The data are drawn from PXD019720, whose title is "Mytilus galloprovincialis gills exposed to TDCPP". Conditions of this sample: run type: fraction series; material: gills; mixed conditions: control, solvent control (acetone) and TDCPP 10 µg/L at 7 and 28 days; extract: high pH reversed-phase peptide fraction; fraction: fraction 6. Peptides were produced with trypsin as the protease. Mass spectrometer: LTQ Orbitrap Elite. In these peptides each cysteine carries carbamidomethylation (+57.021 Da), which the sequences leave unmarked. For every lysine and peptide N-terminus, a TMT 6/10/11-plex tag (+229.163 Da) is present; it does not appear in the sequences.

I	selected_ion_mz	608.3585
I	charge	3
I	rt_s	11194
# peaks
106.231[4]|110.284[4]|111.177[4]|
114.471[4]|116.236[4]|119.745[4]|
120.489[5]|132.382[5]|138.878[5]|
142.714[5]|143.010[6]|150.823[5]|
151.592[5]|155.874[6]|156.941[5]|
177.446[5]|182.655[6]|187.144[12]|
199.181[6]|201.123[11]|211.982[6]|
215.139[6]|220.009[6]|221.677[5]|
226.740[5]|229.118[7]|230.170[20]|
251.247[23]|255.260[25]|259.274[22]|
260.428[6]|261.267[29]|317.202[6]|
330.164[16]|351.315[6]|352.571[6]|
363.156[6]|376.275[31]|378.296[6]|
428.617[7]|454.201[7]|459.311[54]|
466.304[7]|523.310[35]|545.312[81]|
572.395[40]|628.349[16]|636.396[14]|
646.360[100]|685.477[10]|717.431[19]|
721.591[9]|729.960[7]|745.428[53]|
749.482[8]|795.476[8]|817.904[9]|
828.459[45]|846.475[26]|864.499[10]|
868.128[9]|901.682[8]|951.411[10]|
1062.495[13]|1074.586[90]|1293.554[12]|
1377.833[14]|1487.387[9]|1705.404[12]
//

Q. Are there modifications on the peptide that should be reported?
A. Yes. Modification entry: oxidation on M11.

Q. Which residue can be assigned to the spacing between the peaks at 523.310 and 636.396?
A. The distance between the peaks is 113.086, which fits the residue mass of leucine or isoleucine (L/I), 113.084.

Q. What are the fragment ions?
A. 376.275 y1, 523.310 y2, 636.396 y3, 749.482 y4, 864.499 y5, 317.202 b1, 545.312 b3, 646.360 b4, 745.428 b5, 846.475 b6, 1074.586 b8, 459.311 y2-CH4SO, 572.395 y3-CH4SO, 685.477 y4-CH4SO, 628.349 b4-H2O, 828.459 b6-H2O, 717.431 a5, 187.144 internal TL-CO, 201.123 internal TV, 215.139 internal TL, 229.118 internal LD, 330.164 internal LDT, 230.170 intact tag

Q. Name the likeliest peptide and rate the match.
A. SLDTVTLDLLM[+15.9949]K
Confidence in the match: 99%

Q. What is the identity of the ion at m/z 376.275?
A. m/z 376.275 is identified as y1, representing the last residue (K), charge 1+.

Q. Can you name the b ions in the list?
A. b1, b3, b4, b5, b6 and b8.

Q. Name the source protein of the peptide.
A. Actin-related protein 2/3 complex subunit 5 (MGAL_10B032881, A0A8B6DAL8), residues 96 to 107.